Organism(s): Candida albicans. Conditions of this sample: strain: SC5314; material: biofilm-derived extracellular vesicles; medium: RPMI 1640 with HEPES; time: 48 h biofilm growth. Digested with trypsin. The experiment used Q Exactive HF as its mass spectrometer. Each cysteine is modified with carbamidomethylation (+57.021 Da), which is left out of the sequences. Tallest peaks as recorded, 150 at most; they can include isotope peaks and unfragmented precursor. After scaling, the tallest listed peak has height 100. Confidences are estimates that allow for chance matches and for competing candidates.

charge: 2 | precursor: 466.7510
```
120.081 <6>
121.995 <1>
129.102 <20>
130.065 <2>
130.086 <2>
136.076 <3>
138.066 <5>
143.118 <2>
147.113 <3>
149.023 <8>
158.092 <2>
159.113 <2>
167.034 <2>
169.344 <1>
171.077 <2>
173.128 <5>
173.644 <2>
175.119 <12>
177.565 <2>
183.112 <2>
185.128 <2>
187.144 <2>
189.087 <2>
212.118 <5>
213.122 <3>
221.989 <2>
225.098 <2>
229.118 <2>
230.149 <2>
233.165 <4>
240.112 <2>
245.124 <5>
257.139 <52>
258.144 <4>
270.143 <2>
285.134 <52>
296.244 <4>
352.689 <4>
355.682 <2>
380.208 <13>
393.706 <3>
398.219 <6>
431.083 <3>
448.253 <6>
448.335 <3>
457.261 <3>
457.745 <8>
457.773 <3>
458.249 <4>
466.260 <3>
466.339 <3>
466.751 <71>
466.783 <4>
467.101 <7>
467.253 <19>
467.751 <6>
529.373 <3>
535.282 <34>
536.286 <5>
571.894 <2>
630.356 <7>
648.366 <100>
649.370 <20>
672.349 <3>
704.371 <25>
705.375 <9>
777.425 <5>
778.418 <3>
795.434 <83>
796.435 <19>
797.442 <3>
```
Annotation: 120.081 -> imm(F); 158.092 -> y(1)-NH3; 175.119 -> y(1); 245.124 -> y(2)-NH3; 257.139 -> a(2); 258.144 -> a(2) M+1; 285.134 -> b(2); 380.208 -> b(3)-H2O; 398.219 -> b(3); 448.253 -> y(4); 457.745 -> parent-H2O++; 458.249 -> parent-H2O++ M+1; 466.751 -> parent++; 467.253 -> parent++ M+1; 467.751 -> parent++ M+2; 535.282 -> y(5); 536.286 -> y(5) M+1; 630.356 -> y(6)-H2O; 648.366 -> y(6); 649.370 -> y(6) M+1; 777.425 -> y(7)-H2O; 795.434 -> y(7); 796.435 -> y(7) M+1; 797.442 -> y(7) M+2
ID: HFISSVSR
Assignment confidence: almost certain
Modified residues: none
Cleavages seen: 5 of 7
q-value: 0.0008
Source protein: Alpha,alpha-trehalose-phosphate synthase [UDP-forming] (TPS1, Q92410)
Location: 209-216